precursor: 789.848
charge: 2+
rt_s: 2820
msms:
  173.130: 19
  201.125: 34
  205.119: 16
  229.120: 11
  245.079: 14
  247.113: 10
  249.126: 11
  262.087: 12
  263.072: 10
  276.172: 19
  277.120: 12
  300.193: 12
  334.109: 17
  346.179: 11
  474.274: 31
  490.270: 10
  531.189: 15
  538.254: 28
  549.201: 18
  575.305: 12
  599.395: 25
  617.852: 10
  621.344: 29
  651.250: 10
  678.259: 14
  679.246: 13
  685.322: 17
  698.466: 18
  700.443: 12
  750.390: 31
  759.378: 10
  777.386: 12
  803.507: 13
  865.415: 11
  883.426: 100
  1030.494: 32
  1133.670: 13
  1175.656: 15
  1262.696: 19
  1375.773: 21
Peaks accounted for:
245.079: y2-18
334.109: b3
346.179: TFP internal
474.274: PTFK internal
531.189: b5-18
538.254: y4
549.201: b5
621.344: PTFKF internal
678.259: b6-18
679.246: b6-17
685.322: y5
750.390: PTFKFE internal
865.415: y7-18
883.426: y7
1030.494: y8
Matches: {"ADM(+15.99)NTFPTFKFED": "90%"}
PTMs: oxidation on M3
Elemental formula: C71H99N15O24S
Theoretical neutral mass: 1577.6708 Da
Cleavages seen: 5 of 12
Protein match: ATP synthase peripheral stalk subunit F6, mitochondrial (ATP5PF, P18859)
Protein positions: 85-97
Precursor neutral mass: 1577.681 Da

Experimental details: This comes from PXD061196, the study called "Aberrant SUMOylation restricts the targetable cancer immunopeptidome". Sample from Homo sapiens. The sample: strain: Karpas-1106P; material: cells (cell line); health: primary mediastinal large B-cell lymphoma; extract: HLA class-I bound peptides (W6/32 immunopurification). No enzymatic digestion preceded the measurement of these peptides. Run on Q Exactive, fragmented with HCD.